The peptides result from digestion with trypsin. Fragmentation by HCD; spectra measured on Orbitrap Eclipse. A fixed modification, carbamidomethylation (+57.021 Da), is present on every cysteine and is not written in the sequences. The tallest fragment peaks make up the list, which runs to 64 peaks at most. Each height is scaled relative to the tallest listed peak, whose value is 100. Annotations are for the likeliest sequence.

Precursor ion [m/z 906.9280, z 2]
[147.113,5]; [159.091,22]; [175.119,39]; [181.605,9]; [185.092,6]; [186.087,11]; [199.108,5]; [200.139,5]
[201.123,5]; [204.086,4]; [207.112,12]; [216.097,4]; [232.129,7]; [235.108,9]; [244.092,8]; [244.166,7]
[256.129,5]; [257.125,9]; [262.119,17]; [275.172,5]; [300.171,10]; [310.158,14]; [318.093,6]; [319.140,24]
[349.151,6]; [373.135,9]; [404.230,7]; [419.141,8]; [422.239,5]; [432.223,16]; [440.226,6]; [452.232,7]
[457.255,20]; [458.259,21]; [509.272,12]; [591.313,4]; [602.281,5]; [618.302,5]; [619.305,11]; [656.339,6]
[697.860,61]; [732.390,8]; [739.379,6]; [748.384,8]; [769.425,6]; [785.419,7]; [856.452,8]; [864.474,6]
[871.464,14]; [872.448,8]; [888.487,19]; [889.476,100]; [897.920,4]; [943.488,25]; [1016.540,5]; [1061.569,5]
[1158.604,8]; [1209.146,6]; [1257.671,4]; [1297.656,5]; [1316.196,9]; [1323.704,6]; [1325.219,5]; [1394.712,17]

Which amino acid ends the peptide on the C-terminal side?
K, that is, lysine.

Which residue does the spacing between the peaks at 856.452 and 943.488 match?
Gap of 87.036 observed, consistent with residue mass 87.032 for serine (S).

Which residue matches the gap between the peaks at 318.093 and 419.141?
Spacing 101.048 -> threonine (T), residue mass 101.048.

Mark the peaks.
147.113 (y1), 275.172 (y3), 422.239 (y4), 509.272 (y5), 656.339 (y6), 769.425 (y7), 856.452 (y8), 943.488 (y9), 1297.656 (y10), 1394.712 (y11), 697.860 (y11++), 748.384 (y12++), 318.093 (b3), 419.141 (b4), 200.139 (y2-H2O), 201.123 (y2-NH3), 404.230 (y4-H2O), 739.379 (y12-H2O++), 897.920 (p-H2O++)

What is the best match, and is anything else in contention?
SDDTPK[Biotin]SSIFSFGAK
Match confidence: strong, 90%